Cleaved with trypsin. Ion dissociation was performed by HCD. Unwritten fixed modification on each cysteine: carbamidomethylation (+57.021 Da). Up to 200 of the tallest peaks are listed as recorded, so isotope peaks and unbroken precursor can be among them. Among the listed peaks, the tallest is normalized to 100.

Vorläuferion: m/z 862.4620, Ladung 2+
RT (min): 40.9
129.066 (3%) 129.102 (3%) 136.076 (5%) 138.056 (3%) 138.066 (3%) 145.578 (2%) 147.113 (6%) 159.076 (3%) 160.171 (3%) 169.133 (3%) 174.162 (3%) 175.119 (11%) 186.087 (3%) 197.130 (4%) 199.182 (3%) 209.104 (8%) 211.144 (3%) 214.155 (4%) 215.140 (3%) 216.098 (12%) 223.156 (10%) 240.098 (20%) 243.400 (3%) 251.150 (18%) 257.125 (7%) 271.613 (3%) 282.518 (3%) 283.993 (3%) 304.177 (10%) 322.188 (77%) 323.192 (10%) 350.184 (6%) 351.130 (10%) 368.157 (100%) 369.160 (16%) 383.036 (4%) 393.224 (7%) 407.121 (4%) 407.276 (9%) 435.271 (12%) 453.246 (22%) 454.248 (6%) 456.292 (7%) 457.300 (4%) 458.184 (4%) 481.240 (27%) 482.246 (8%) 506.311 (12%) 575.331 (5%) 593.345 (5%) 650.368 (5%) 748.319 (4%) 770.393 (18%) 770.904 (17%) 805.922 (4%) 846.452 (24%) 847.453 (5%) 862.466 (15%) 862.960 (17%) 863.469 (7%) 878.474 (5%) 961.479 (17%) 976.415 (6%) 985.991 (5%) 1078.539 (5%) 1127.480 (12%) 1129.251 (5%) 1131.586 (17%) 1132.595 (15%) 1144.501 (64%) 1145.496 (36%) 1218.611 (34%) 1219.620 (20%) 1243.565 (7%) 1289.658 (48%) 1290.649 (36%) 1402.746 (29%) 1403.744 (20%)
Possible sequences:
* IAHLASGLDTGMTPIAR (confidence 0.99)
Elemental formula: C74H126N22O23S
Monoisotopic mass: 1722.9087 Da
Matched intensity: 54%
Bonds covered: 11 of 16
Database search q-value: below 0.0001
Measured neutral mass: 1722.909 Da
Order not fixed by the main ion series: T10-T13, P14-A16
Ion assignments:
* 175.119 = y1+
* 456.292 = y4+
* 846.452 = y8+
* 961.479 = y9+
* 481.240 = y9++
* 1131.586 = y11+
* 1218.611 = y12+
* 1289.658 = y13+
* 1402.746 = y14+
* 770.393 = y15++
* 805.922 = y16++
* 322.188 = b3+
* 435.271 = b4+
* 506.311 = b5+
* 593.345 = b6+
* 650.368 = b7+
* 878.474 = b9+
* 304.177 = b3-H2O+
* 575.331 = b6-H2O+
* 407.276 = a4+
* 862.466 = p++
* 159.076 = internal AS
* 209.104 = internal AH
* 211.144 = internal PI
* 216.098 = internal ASG
* 223.156 = internal HL-CO
* 251.150 = internal HL
* 393.224 = internal AHLA
* 323.192 = b3+ iso1
* 457.300 = y4+ iso1
* 847.453 = y8+ iso1
* 862.960 = p++ iso1
* 863.469 = p++ iso2
* 1132.595 = y11+ iso1
* 1219.620 = y12+ iso1
* 1403.744 = y14+ iso1